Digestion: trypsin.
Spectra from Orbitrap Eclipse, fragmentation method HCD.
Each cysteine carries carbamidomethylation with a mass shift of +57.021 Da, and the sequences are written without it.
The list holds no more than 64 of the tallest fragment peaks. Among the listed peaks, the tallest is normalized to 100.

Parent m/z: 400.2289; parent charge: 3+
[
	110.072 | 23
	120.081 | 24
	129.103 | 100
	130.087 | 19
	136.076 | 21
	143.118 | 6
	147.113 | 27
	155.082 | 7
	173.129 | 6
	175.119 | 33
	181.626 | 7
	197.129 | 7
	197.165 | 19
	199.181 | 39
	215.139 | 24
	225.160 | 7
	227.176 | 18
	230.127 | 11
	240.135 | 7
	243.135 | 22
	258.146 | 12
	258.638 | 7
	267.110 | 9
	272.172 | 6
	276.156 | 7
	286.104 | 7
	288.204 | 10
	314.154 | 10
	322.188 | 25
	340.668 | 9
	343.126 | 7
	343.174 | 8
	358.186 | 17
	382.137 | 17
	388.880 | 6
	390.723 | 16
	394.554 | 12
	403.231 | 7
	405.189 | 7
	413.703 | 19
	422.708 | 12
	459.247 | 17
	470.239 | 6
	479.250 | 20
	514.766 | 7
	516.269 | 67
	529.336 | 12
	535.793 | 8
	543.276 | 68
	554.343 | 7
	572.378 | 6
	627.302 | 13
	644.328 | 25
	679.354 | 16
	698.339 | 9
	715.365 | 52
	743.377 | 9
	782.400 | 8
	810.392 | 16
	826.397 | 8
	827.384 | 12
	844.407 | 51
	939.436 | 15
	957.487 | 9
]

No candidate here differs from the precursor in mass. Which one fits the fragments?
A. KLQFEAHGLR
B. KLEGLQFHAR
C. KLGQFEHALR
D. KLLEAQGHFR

The answer is KLLEAQGHFR, option D. A count of matched b and y ions gives 5 for A, 4 for B, 5 for C and 14 for D.

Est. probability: 0.99
Fragment assignments:
516.269: y4
715.365: y6
844.407: y7
199.181: LL-CO internal
175.119: y1
644.328: y5
322.188: y2
215.139: LE-CO internal
120.081: F immonium
110.072: H immonium
243.135: LE internal
479.250: y8++
413.703: y7-H2O++
227.176: LL internal
358.186: y6++
459.247: y3
627.302: y5-NH3
827.384: y7-NH3
394.554: precursor-NH3+++
422.708: y7++
230.127: y3++
314.154: y5-NH3++
698.339: y6-NH3
957.487: y8
535.793: y9++
826.397: y7-H2O
258.638: y4++
225.160: b2-NH3